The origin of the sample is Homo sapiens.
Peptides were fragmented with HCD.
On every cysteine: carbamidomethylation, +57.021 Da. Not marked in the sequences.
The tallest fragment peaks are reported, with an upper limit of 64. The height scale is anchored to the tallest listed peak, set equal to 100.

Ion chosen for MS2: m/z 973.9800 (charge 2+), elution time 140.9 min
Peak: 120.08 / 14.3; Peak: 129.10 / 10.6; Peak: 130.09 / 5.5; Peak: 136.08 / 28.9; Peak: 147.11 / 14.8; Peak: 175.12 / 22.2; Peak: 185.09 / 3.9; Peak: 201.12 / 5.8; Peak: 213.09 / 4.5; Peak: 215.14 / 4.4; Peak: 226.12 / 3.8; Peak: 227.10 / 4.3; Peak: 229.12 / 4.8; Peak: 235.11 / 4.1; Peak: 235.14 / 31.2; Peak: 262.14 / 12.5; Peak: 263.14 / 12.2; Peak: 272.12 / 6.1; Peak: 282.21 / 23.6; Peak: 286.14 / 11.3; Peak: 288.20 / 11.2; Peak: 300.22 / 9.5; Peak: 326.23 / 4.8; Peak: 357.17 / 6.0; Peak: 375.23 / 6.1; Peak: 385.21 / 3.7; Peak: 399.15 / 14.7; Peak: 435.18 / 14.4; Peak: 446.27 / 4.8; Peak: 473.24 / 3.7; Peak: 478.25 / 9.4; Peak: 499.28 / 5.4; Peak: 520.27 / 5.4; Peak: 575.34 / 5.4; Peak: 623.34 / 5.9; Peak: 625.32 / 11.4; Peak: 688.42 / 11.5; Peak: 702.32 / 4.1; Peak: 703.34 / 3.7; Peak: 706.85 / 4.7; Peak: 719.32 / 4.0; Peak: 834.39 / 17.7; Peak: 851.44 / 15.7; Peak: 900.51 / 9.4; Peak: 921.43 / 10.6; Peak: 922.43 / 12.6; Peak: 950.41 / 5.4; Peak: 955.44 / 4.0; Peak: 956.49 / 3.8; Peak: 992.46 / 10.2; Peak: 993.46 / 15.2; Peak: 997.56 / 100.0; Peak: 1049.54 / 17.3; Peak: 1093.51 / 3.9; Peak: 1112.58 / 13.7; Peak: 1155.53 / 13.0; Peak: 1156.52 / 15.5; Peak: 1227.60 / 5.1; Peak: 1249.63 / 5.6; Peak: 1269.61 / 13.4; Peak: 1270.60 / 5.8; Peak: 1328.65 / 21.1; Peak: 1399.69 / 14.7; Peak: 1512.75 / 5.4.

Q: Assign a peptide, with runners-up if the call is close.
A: YVGDLATDDPPDLTVIDK
Probability correct: 99%

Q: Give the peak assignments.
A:
| m/z | ion |
|---|---|
| 129.10 | y1-H2O |
| 130.09 | y1-NH3 |
| 136.08 | immonium Y |
| 147.11 | y1 |
| 185.09 | int DP-CO |
| 201.12 | int TV |
| 213.09 | int DP |
| 215.14 | int LT |
| 229.12 | int DL |
| 235.14 | a2 |
| 262.14 | y2 |
| 263.14 | b2 |
| 272.12 | int VGD |
| 286.14 | int GDL |
| 357.17 | int GDLA |
| 375.23 | y3 |
| 385.21 | int VGDL |
| 435.18 | b4 |
| 499.28 | y9(2+) |
| 575.34 | y5 |
| 623.34 | int PPDLTV |
| 688.42 | y6 |
| 834.39 | y16-NH3(2+) |
| 900.51 | y8 |
| 950.41 | b9 |
| 997.56 | y9 |
| 1112.58 | y10 |
| 1227.60 | y11 |
| 1328.65 | y12 |
| 1399.69 | y13 |

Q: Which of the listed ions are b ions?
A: b2, b4 and b9.